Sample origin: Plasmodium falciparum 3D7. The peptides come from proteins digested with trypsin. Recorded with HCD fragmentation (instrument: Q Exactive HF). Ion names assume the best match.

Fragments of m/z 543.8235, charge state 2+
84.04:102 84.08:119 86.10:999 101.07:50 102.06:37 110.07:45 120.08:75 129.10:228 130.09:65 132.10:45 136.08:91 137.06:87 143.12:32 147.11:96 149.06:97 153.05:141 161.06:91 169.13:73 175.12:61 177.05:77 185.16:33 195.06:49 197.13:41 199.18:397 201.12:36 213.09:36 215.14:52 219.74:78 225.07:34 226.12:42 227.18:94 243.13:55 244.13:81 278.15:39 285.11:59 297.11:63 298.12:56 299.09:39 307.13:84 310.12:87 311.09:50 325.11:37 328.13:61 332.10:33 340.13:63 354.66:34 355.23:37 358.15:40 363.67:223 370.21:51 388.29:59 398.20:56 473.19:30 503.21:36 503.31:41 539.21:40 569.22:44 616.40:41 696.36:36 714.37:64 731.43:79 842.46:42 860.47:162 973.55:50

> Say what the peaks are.
147.11 = y1, 388.29 = y3, 503.31 = y4, 616.40 = y5, 731.43 = y6, 860.47 = y7, 973.55 = y8, 227.18 = b2, 129.10 = y1-H2O, 130.09 = y1-NH3, 842.46 = y7-H2O, 199.18 = a2, 473.19 = internal-EDID, 84.04 = E-H2O immonium, 84.08 = K-NH3 immonium, 86.10 = L/I immonium, 102.06 = E immonium

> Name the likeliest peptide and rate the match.
LLEDIDKIK (0.99)

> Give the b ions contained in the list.
b2.